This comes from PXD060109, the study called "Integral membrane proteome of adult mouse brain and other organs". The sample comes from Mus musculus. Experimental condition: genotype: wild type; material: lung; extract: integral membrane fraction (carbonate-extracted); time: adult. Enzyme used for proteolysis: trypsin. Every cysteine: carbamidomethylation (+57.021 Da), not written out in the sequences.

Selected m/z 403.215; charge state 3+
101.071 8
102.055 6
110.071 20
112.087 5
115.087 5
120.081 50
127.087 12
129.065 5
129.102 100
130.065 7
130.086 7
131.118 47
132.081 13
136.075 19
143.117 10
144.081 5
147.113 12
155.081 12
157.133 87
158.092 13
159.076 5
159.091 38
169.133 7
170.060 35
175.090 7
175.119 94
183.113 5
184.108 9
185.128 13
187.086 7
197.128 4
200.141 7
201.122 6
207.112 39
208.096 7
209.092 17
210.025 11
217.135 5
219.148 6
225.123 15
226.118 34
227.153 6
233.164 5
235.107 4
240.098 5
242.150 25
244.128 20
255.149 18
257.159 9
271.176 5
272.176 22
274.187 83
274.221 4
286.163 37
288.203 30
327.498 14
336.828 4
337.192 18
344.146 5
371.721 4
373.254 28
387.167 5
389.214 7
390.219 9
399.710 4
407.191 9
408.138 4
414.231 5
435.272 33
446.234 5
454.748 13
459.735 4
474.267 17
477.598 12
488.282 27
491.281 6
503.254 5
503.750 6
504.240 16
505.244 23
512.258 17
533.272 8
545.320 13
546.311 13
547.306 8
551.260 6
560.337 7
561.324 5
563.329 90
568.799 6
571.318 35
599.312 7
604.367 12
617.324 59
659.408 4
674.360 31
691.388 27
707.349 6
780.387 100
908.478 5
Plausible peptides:
#1 ALDKYEDVVR (0.99)
Formula: C53H86N14O18; Share of listed intensity explained: 34%; Bonds covered: 9 of 9; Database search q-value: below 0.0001; Protein match: Periplakin (Ppl, Q9R269); Location: 368-377; Observed mass: 1206.623 Da
Peak identities: y1 175.12 | y2 274.19 | y3 373.25 | y4 488.28 | y5 617.32 | y6 780.39 | y7 908.48 | y7(2+) 454.75 | y8(2+) 512.26 | y9(2+) 568.80 | b2 185.13 | y1-NH3 158.09 | y2-NH3 257.16 | y5-H2O 599.31 | y7-NH3(2+) 446.23 | y8-H2O(2+) 503.25 | y8-NH3(2+) 503.75 | a2 157.13 | internal EDV 344.15 | internal DKY 407.19 | internal YED 408.14 | Imm-E 102.06 | Imm-R-NH3 112.09 | Imm-Y 136.08